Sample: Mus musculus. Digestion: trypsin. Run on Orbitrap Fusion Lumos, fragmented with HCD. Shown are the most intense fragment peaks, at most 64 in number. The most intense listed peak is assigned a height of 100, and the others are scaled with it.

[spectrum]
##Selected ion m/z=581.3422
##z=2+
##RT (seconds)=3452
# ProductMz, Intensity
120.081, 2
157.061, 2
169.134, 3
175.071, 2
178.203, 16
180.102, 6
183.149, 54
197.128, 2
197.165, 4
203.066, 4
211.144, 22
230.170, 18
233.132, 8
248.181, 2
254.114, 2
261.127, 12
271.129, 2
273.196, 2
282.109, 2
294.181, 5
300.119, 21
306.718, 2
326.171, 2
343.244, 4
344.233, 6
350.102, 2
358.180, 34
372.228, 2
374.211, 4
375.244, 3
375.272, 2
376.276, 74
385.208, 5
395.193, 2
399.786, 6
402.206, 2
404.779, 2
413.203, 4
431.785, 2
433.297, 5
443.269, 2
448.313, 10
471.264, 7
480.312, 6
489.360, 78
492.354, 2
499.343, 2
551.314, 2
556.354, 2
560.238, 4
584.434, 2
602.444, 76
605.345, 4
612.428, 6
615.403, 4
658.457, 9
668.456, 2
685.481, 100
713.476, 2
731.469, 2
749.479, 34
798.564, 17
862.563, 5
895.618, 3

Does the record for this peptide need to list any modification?
Affirmative: oxidation on M5 and a TMT 6/10/11-plex tag on K8.

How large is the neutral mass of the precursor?
Taking the proton mass 1.00728 off the m/z and then multiplying by 2 gives 1160.670 Da.

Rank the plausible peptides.
#1 SDPIM(ox)LLK(tmt) 0.99

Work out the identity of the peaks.
y4-64 at 685.481, y2 at 489.360, y3 at 602.444, y1 at 376.276, internal PI-28 at 183.149, y4 at 749.479, internal PIM(ox) at 358.180, internal PI at 211.144, b3 at 300.119, cleaved tag at 230.170, y5-64 at 798.564, internal IM(ox) at 261.127, y6-64^2 at 448.313, internal IM(ox)-28 at 233.132, internal PIM(ox)L at 471.264, y5-64^2 at 399.786, y6^2 at 480.312, y5 at 862.563, a4 at 385.208, y4-64^2 at 343.244, internal IM(ox)L at 374.211, b5 at 560.238, b4 at 413.203, b2 at 203.066, y6-64 at 895.618, y4^2 at 375.244, b3-18 at 282.109, internal DPI at 326.171, y3-18 at 584.434, y4-18 at 731.469, a2 at 175.071, b4-18 at 395.193, y5^2 at 431.785

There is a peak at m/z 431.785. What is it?
The peak at m/z 431.785 belongs to y5^2, i.e. the last 5 residues (IMLLK), charge 2+.